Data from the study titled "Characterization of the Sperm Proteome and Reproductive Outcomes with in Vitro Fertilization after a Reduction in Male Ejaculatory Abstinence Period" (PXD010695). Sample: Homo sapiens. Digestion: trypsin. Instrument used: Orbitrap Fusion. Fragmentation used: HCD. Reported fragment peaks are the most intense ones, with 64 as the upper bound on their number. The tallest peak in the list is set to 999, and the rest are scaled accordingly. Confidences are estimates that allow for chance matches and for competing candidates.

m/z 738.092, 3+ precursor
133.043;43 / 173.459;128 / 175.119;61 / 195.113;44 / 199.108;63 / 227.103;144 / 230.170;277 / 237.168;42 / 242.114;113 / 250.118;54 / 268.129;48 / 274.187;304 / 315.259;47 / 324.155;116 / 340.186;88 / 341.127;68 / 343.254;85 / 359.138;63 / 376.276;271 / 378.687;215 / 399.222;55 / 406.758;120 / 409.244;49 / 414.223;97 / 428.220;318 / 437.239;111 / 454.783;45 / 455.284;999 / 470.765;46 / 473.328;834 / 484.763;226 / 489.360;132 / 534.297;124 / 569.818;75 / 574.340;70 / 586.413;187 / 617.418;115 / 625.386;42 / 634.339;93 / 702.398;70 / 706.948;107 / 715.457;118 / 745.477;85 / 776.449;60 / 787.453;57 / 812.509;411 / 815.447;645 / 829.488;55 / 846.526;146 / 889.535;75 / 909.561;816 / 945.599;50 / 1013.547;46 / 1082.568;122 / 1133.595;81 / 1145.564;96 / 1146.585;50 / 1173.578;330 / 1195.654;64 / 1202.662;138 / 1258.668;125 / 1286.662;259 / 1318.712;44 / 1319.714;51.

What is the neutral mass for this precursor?
From (m/z − 1.00728) × 3 we get 2211.254 Da.

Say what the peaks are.
y1 (376.276); y2 (489.360); y3 (617.418); y4 (745.477); y5 (846.526); y6 (945.599); b4++ (378.687); b5++ (428.220); b6++ (484.763); b7++ (534.297); b8++ (569.818); b9++ (634.339); intact tag (230.170)

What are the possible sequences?
  (tmt)-M(ox)QHNVLVAEVTQQLK(tmt), 99%

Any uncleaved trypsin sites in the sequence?
Count: 0.

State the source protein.
Cullin-3 (CUL3, Q13618), residues 717 to 731.

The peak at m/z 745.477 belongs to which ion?
m/z 745.477 corresponds to y4, i.e. the last 4 residues (QQLK), charge 1+.

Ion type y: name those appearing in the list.
y1, y2, y3, y4, y5 and y6.